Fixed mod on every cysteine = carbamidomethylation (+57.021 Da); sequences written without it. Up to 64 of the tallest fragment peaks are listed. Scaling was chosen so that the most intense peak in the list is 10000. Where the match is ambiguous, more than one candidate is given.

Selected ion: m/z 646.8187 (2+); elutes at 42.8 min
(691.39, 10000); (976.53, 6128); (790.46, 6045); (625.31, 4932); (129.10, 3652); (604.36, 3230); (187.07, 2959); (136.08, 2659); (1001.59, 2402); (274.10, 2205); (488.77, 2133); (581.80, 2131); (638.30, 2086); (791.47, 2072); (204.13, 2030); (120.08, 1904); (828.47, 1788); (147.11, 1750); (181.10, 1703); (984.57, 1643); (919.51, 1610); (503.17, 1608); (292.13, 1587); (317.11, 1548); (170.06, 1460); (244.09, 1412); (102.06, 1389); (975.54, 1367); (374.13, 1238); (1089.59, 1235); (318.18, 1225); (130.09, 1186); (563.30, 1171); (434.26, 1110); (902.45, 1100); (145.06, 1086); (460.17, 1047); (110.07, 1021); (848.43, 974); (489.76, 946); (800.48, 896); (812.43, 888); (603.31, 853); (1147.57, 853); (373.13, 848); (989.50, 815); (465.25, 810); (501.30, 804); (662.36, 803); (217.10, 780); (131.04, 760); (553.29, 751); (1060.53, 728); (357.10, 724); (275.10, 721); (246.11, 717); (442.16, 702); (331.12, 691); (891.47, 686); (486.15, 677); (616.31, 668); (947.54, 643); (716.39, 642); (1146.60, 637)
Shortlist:
* [Carbamyl]-SGEGEVSGLMRK	99%
Modified residues: carbamylation on the N-terminus; Chemical formula: C51H89N17O20S; Precursor mass error: +2.9 ppm; Bond coverage: 9 of 11; From protein: Transcription intermediary factor 1-beta (TRIM28, Q13263); Organism: Homo sapiens
Ion assignments:
(691.39, 10000) y6; (976.53, 6128) y9; (790.46, 6045) y7; (625.31, 4932) n/a; (129.10, 3652) y1-H2O; (604.36, 3230) y5; (187.07, 2959) int. GE; (136.08, 2659) n/a; (1001.59, 2402) n/a; (274.10, 2205) n/a; (488.77, 2133) y9++; (581.80, 2131) y11++; (638.30, 2086) precursor-NH3++; (791.47, 2072) n/a; (204.13, 2030) n/a; (120.08, 1904) n/a; (828.47, 1788) n/a; (147.11, 1750) y1; (181.10, 1703) n/a; (984.57, 1643) n/a; (919.51, 1610) y8; (503.17, 1608) b5; (292.13, 1587) n/a; (317.11, 1548) b3; (170.06, 1460) b2-H2O; (244.09, 1412) int. GEG; (102.06, 1389) immonium E; (975.54, 1367) n/a; (374.13, 1238) b4; (1089.59, 1235) n/a; (318.18, 1225) n/a; (130.09, 1186) y1-NH3; (563.30, 1171) n/a; (434.26, 1110) y3; (902.45, 1100) n/a; (145.06, 1086) int. SG; (460.17, 1047) n/a; (110.07, 1021) n/a; (848.43, 974) n/a; (489.76, 946) n/a; (800.48, 896) n/a; (812.43, 888) n/a; (603.31, 853) n/a; (1147.57, 853) n/a; (373.13, 848) int. GEGE; (989.50, 815) n/a; (465.25, 810) n/a; (501.30, 804) n/a; (662.36, 803) n/a; (217.10, 780) n/a; (131.04, 760) b1; (553.29, 751) y10++; (1060.53, 728) n/a; (357.10, 724) n/a; (275.10, 721) n/a; (246.11, 717) n/a; (442.16, 702) n/a; (331.12, 691) n/a; (891.47, 686) n/a; (486.15, 677) n/a; (616.31, 668) n/a; (947.54, 643) n/a; (716.39, 642) n/a; (1146.60, 637) n/a

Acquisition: This sample is of Homo sapiens origin. Protease used: trypsin. MS2 fragmentation method: HCD.